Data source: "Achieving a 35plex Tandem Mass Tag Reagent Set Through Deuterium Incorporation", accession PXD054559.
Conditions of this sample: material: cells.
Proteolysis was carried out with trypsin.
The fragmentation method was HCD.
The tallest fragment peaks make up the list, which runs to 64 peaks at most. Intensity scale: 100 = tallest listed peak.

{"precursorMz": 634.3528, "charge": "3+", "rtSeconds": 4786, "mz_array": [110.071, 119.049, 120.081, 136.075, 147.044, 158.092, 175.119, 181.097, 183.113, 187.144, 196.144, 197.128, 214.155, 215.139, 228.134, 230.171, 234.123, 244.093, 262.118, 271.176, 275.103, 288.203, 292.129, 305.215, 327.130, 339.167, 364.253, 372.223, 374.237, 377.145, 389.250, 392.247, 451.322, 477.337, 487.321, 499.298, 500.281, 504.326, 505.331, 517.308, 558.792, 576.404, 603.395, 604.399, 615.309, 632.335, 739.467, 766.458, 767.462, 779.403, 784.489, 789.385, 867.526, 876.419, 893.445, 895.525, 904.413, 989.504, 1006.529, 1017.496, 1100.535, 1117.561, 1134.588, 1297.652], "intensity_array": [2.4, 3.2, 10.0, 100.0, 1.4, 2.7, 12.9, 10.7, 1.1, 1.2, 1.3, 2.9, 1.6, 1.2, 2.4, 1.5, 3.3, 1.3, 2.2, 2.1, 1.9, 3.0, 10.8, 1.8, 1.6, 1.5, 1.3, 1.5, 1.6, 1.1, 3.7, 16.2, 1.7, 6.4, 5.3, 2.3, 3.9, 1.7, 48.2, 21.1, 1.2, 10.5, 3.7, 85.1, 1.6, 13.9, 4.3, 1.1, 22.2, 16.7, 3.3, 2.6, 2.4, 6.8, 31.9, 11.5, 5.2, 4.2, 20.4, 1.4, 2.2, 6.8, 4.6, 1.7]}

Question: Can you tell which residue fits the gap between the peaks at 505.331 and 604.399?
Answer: The interval measures 99.068 and matches valine (V), residue mass 99.068.

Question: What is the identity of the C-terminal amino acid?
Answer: Arginine (R).

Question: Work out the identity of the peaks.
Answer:
  175.12 y1
  288.20 y2
  389.25 y3
  517.31 y4
  632.34 y5
  779.40 y6
  893.45 y7
  1006.53 y8
  1134.59 y9
  1297.65 y10
  392.25 b1
  505.33 b2
  604.40 b3
  767.46 b4
  895.53 b5
  158.09 y1-NH3
  271.18 y2-NH3
  372.22 y3-NH3
  499.30 y4-H2O
  500.28 y4-NH3
  615.31 y5-NH3
  876.42 y7-NH3
  989.50 y8-NH3
  1117.56 y9-NH3
  558.79 y9-H2O²⁺
  487.32 b2-H2O
  364.25 a1
  477.34 a2
  576.40 a3
  739.47 a4
  867.53 a5
  187.14 int TL-CO
  197.13 int TL-H2O
  215.14 int TL
  228.13 int LN
  234.12 int NF-CO
  244.09 int DQ
  262.12 int NF
  292.13 int YQ
  377.15 int NFD
  120.08 imm. F
  136.08 imm. Y
  305.22 whole tag

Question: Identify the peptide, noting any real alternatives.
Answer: [+304.2071]-SLVYQLNFDQTLR
Est. probability: 0.99

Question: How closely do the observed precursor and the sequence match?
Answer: Error -0.7 ppm vs. calculated m/z 634.3532.